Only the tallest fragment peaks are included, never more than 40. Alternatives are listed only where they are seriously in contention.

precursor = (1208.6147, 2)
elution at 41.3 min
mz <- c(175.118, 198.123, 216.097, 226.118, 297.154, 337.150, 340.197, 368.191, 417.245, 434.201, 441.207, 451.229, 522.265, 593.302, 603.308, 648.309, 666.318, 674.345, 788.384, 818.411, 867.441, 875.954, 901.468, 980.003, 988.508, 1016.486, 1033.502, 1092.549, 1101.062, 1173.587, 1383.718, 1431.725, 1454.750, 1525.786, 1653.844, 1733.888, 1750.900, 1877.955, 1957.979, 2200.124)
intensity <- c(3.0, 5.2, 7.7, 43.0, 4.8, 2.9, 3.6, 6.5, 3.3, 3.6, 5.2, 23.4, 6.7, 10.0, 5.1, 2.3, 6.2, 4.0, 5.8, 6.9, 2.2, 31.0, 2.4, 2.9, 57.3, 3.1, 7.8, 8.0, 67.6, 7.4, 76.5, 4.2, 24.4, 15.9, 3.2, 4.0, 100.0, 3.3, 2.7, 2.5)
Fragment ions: y1 175.118, y3 417.245, y5 603.308, y6 674.345, y7 788.384, y8 901.468, y9 988.508, y11 1173.587, y13 1383.718, y14 1454.750, y15 1525.786, y16 1653.844, y17 1750.900, y17++ 875.954, y21++ 1101.062, b2 216.097, b4 441.207, b6 666.318, b10 1033.502, y17-NH3 1733.888, y17-NH3++ 867.441, y19-NH3++ 980.003, y21-NH3++ 1092.549, b6-H2O 648.309, QP-CO internal 198.123, QP internal 226.118, PQA internal 297.154, PQAA internal 368.191, QPQP internal 451.229, PQPQA internal 522.265, PQPQAA internal 593.302
Candidate sequences: {"SQPQPQPQAAPLANSLNAGELER": "99%"}
Modified residues: none; Chemical formula: C102H166N32O36; Calculated monoisotopic mass: 2415.2142 Da; Matched intensity: 94%; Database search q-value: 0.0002; Neutral mass: 2415.215 Da; Order not shown by the fragments: S1-Q2, P3-Q4, P5-Q6, P11-L12, A13-N14, G19-E20, L21-E22

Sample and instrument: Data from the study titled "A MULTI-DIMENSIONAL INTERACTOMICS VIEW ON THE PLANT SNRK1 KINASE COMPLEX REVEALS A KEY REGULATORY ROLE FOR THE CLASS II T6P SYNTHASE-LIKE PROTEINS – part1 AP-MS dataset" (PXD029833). Sample: Arabidopsis thaliana. Digestion of the proteins employed trypsin.